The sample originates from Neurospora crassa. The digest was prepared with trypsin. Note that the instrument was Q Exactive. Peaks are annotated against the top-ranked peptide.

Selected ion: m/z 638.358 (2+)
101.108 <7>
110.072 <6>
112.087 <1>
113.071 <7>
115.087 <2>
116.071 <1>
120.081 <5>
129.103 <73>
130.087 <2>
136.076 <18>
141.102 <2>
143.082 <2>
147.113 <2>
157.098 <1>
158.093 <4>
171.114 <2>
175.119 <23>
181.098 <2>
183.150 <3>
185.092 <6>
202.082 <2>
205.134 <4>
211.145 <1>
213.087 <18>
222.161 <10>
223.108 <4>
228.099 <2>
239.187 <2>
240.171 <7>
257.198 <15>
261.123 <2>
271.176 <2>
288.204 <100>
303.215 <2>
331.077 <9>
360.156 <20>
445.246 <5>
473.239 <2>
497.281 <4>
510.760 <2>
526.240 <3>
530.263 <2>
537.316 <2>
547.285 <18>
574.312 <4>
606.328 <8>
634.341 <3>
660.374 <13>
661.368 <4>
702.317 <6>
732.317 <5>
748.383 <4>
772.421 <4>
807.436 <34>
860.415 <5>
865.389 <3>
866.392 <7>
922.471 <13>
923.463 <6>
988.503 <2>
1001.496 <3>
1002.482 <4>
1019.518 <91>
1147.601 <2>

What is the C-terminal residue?
Arginine (R).

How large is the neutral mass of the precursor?
Take the m/z, subtract 1.00728, multiply what remains by 2, and you get 1274.701 Da.

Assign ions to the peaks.
175.119: y1 +R, 288.204: y2 +I, 547.285: y5 +GSD, 660.374: y6 +I, 807.436: y7 +F, 922.471: y8 +D, 1019.518: y9 +P, 1147.601: y10 +K, 574.312: y10²⁺, 257.198: b2 +KK, 988.503: b9, 158.093: y1-NH3, 271.176: y2-NH3, 473.239: y4-NH3, 530.263: y5-NH3, 1001.496: y9-H2O, 1002.482: y9-NH3, 239.187: b2-H2O, 240.171: b2-NH3, 101.108: a1, 171.114: int(IG), 185.092: int(PD-CO), 213.087: int(PD), 360.156: int(PDF), 112.087: imm R-NH3, 120.081: imm F

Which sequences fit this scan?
{"KKPDFIGSDIR": "99%"}

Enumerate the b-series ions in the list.
b2 and b9.